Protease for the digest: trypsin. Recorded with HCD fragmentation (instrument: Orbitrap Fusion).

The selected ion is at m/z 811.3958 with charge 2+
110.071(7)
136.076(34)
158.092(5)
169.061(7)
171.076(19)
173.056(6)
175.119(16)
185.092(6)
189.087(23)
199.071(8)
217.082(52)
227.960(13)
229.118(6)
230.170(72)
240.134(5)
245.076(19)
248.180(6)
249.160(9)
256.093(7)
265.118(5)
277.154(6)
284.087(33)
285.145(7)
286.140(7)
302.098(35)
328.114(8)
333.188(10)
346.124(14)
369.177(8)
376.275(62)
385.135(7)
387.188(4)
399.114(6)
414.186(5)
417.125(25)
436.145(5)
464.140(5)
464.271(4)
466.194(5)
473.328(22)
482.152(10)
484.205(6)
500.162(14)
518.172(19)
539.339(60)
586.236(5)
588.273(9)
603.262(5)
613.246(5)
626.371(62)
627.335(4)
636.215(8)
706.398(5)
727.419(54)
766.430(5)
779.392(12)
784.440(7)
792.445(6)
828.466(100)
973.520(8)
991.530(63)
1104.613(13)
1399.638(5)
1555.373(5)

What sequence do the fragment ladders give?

Precursor record: m/z 811.3958 | charge 2+ | neutral mass 1620.777 Da.

The y ions, taken from the C-terminus, build up from water plus a proton (19.018):
y1 376.275: +357.257 = K(+229.16)
y2 539.339: +163.064 = Y
y3 626.371: +87.032 = S
y4 727.419: +101.048 = T
y5 828.466: +101.047 = T
y6 991.530: +163.064 = Y
y7 1104.613: +113.083 = L/I
Whole peptide (MH+) minus the last y ion: 517.17 = an open gap

From the N-terminus, the b series, with one proton (1.007) as its origin:
b2 217.082: +216.075 = a gap consistent with D + T, or E + S
b3 346.124: +129.042 = E
b5 518.172: +172.048 = a gap consistent with D + G

Reading, N- to C-terminus: [216.075]E[172.048]LYTTSYK(tmt) (unresolved stretches are given as masses). I and L are not distinguished.

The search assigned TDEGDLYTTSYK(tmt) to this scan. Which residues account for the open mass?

- TD: calculated 216.075, observed 216.075
- GD: calculated 172.048, observed 172.048
Total: 1620.772 Da calculated, 1620.777 Da from the precursor.

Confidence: high, 99%
Fragment ions:
ion	m/z
y1	376.275
y2	539.339
y3	626.371
y4	727.419
y5	828.466
y6	991.530
y7	1104.613
b2	217.082
b3	346.124
b5	518.172
y6-H2O	973.520
b2-H2O	199.071
b3-H2O	328.114
b4-H2O	385.135
b5-H2O	500.162
b6-H2O	613.246
a2	189.087
int(GD)	173.056
int(DL)	229.118
int(DE)	245.076
int(LY-CO)	249.160
int(YT)	265.118
int(LY)	277.154
int(DEG-H2O)	284.087
int(GDL)	286.140
int(DEG)	302.098
int(DEGD)	417.125
imm. Y	136.076
intact tag	230.170